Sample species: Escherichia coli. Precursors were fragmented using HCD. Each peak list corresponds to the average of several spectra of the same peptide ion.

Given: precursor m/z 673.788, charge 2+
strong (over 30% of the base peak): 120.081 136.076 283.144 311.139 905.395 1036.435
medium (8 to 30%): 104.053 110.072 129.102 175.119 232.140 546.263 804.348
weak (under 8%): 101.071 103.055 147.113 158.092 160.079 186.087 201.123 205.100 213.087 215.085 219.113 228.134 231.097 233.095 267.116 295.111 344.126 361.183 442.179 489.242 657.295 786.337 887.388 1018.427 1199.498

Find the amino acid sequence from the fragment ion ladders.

The precursor m/z of 673.788 at charge 2+ translates to a neutral mass of 1345.561 Da.

y ladder, starting at 19.018 for water plus a proton, read from the C-terminus:
y1 175.119: +156.101 = R
y2 232.140: +57.021 = G
y3 361.183: +129.043 = E
y4 489.242: +128.059 = Q
y5 546.263: +57.021 = G
y7 804.348: +258.085 = perhaps E + E
y8 905.395: +101.047 = T
y9 1036.435: +131.040 = M
y10 1199.498: +163.063 = Y
How far from the last y ion to MH+? 147.07 = F

Reading from the N-terminal end, the b series starts at a proton (1.007):
b2 311.139: +310.132 = a gap that may be F + Y (this step gives no order)
b3 442.179: +131.040 = M

The steps fix FYMT[gap 258.085]GQEGR, where a mass stands for residues that they leave open.

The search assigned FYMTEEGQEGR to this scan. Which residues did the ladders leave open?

Gap 258.085 -> EE (258.085)
Total: 1345.561 Da calculated, 1345.561 Da from the precursor.

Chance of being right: 99%
Ion assignments: 101.071 = Q immonium, 104.053 = M immonium, 120.081 = F immonium, 136.076 = Y immonium, 158.092 = y1-NH3, 175.119 = y1, 186.087 = int(GQ), 205.100 = int(MT-CO), 213.087 = int(TE-H2O), 215.085 = int(MT-H2O), 231.097 = int(TE), 232.140 = y2, 233.095 = int(MT), 267.116 = int(YM-CO), 283.144 = a2, 295.111 = int(YM), 311.139 = b2, 361.183 = y3, 442.179 = b3, 489.242 = y4, 546.263 = y5, 657.295 = y6-H2O, 786.337 = y7-H2O, 804.348 = y7, 887.388 = y8-H2O, 905.395 = y8, 1018.427 = y9-H2O, 1036.435 = y9, 1199.498 = y10